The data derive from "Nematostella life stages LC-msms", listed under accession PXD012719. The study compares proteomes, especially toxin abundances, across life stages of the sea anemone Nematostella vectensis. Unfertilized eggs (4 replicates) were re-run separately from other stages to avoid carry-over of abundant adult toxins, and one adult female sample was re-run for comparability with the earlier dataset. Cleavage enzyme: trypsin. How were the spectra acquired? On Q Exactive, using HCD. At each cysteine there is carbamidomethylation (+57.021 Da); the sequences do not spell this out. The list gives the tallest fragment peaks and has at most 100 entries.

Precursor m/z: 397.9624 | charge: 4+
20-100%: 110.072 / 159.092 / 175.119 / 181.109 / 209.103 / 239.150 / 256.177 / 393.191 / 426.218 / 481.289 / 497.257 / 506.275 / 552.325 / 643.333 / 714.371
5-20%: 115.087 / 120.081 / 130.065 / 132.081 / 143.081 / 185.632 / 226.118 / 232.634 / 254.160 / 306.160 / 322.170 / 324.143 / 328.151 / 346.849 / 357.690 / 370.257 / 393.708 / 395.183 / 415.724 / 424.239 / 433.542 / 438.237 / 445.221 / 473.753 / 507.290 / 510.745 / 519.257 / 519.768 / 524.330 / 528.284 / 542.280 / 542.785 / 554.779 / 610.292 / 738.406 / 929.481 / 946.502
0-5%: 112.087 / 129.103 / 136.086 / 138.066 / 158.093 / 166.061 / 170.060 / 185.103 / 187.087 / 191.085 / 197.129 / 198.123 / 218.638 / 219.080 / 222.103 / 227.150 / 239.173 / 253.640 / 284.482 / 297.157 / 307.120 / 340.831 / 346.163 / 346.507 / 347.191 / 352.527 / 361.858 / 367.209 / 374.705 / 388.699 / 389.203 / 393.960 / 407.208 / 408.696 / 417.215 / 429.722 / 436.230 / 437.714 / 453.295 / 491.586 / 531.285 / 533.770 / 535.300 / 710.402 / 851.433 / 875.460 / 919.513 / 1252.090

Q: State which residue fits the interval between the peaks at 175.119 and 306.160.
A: Between the peaks lies a gap of 131.041, matching methionine (M), for which the residue mass is 131.040.

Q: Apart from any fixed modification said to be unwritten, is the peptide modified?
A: No, nothing to report.

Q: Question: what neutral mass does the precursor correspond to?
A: Subtract 1.00728 from the m/z and multiply the result by 4: 1587.820 Da.

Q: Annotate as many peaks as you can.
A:
175.119,y1+
306.160,y2+
393.191,y3+
506.275,y4+
253.640,y4++
643.333,y5+
322.170,y5++
714.371,y6+
357.690,y6++
851.433,y7+
426.218,y7++
284.482,y7+++
519.257,y8++
346.507,y8+++
554.779,y9++
445.221,y11+++
497.257,y12+++
256.177,b2+
481.289,b4+
552.325,b5+
738.406,b6+
875.460,b7+
438.237,b7++
946.502,b8+
473.753,b8++
542.280,b9++
361.858,b9+++
158.093,y1-NH3+
417.215,y7-H2O++
510.745,y8-NH3++
610.292,y10-NH3++
239.150,b2-NH3+
120.081,b2-NH3++
232.634,b4-NH3++
535.300,b5-NH3+
429.722,b7-NH3++
929.481,b8-NH3+
533.770,b9-NH3++
453.295,a4+
524.330,a5+
393.708,precursor-NH3++++
181.109,int HA-CO
191.085,int SM-CO
198.123,int PQ-CO
209.103,int HA
219.080,int SM
226.118,int PQ
254.160,int RP
297.157,int PQA
324.143,int WH
346.163,int HAH
395.183,int AWH
110.072,imm. H
112.087,imm. R-NH3
159.092,imm. W
393.960,precursor-NH3++++ M+1
542.785,b9++ M+1

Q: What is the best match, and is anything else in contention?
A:
1) VRPQAWHAHISMR [99%]

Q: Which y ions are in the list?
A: y1, y2, y3, y4, y5, y6, y7, y8, y9, y11 and y12.

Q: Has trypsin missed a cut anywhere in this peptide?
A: It has none.